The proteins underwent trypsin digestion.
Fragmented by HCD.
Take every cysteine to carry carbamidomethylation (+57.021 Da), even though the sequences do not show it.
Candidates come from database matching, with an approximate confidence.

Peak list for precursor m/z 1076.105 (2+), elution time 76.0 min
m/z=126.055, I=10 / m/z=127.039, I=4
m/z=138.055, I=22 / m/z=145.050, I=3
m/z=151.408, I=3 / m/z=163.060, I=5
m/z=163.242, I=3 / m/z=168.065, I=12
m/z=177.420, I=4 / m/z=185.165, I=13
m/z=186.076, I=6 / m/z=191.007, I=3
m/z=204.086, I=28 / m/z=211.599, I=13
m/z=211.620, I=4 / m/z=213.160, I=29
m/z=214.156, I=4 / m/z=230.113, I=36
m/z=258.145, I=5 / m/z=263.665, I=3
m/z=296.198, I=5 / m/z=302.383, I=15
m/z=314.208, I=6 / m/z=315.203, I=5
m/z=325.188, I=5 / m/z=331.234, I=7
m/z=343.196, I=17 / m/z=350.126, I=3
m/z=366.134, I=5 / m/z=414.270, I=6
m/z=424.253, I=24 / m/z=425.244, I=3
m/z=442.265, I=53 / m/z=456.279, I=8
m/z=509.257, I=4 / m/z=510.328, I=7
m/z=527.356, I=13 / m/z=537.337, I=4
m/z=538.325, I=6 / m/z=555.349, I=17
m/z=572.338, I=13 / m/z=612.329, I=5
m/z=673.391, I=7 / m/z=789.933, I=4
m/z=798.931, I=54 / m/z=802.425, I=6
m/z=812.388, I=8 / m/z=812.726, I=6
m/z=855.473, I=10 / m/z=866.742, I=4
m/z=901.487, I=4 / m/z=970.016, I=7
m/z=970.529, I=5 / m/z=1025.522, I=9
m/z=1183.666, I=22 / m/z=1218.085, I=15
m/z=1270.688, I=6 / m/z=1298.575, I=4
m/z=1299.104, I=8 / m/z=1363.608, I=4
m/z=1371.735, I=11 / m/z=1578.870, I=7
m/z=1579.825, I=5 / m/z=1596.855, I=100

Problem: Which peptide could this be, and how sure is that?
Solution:
* VITQIPGATSPGKVETPSLQK | 0.99

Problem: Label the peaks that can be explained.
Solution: a2 185.17, b2 213.16, int. TQ 230.11, y2-NH3 258.15, b3-H2O 296.20, b3 314.21, int. ITQ-H2O 325.19, int. ITQ 343.20, a4 414.27, b4-H2O 424.25, b4-NH3 425.24, b4 442.27, int. ITQI 456.28, a5 527.36, b5-H2O 537.34, b5-NH3 538.33, b5 555.35, y5 572.34, int. PGKVET 612.33, y6 673.39, y16-H2O++ 789.93, y16++ 798.93, y7 802.43, y17++ 855.47, y8 901.49, y19++ 970.02, y19++ 13C 970.53, y11 1183.67, y12 1270.69, y13 1371.74, y16-H2O 1578.87, y16 1596.86

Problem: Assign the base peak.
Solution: The signal at m/z 1596.855 corresponds to y16, namely the last 16 residues (PGATSPGKVETPSLQK), charge 1+.

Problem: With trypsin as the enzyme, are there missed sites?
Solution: No cut occurred after K13, so the count is 1.

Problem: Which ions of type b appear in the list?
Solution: b2, b3, b4 and b5.